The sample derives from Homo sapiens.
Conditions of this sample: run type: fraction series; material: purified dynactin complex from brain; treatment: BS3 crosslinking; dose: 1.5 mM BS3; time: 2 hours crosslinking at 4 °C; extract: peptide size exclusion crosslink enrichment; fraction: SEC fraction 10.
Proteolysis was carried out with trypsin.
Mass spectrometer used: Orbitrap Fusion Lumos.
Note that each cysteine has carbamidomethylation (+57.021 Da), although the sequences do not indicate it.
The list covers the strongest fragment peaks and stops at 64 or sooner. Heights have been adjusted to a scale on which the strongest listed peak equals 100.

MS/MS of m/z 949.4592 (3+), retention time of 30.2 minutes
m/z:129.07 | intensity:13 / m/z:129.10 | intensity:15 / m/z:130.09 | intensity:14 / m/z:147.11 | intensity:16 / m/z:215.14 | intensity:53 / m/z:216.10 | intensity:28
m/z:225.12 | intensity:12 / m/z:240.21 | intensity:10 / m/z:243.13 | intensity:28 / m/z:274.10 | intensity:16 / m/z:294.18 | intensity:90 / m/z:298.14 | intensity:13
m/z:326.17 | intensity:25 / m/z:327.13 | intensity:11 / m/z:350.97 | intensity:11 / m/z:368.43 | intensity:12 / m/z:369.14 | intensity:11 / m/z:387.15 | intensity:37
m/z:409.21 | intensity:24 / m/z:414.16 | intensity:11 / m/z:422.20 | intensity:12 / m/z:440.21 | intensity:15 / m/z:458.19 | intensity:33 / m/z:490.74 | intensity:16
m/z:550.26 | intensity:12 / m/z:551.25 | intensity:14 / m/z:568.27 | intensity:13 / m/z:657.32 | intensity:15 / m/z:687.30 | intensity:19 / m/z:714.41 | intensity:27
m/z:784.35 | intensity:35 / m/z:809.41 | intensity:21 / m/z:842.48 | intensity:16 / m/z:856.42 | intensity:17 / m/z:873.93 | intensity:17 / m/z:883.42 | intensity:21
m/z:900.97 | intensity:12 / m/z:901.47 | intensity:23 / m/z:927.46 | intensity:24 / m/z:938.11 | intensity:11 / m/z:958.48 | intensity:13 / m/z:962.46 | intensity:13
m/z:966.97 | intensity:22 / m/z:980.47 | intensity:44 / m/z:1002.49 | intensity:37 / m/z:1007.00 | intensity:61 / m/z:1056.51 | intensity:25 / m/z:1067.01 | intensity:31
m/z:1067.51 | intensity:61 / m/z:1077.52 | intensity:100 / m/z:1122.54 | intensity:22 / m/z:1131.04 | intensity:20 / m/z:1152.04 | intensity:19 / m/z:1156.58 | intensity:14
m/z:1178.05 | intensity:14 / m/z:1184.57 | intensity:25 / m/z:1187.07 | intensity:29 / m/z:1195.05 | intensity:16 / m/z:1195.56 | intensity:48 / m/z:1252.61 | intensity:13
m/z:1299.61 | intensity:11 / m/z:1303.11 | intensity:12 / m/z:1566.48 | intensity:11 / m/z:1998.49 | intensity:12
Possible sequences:
  ELTNQQEASVERQQQPPPETFDFK (prob. 99%)
Precursor mass error: +1.4 ppm; Intensity explained: 52%; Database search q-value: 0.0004; Source protein: Dynactin subunit 1 (DCTN1, Q14203); Taxon: Homo sapiens; Order not shown by the fragments: E1-L2, T3-Q5, S9-V10, R12-Q15, P18-E19, T20-F21
Ion assignments: y1-H2O (129.10), y1-NH3 (130.09), y1 (147.11), a2 (215.14), int. TN (216.10), b2-H2O (225.12), b2 (243.13), y2 (294.18), b3-H2O (326.17), y3 (409.21), b4-H2O (440.21), y8^2 (490.74), b5-H2O (568.27), y5 (657.32), y13^2 (809.41), y14^2 (873.93), y7 (883.42), y8-H2O (962.46), y16^2 (966.97), y8 (980.47), y17^2 (1002.49), y18^2 (1067.01), y18^2 isotope (1067.51), y9 (1077.52), y19-NH3^2 (1122.54), y19^2 (1131.04)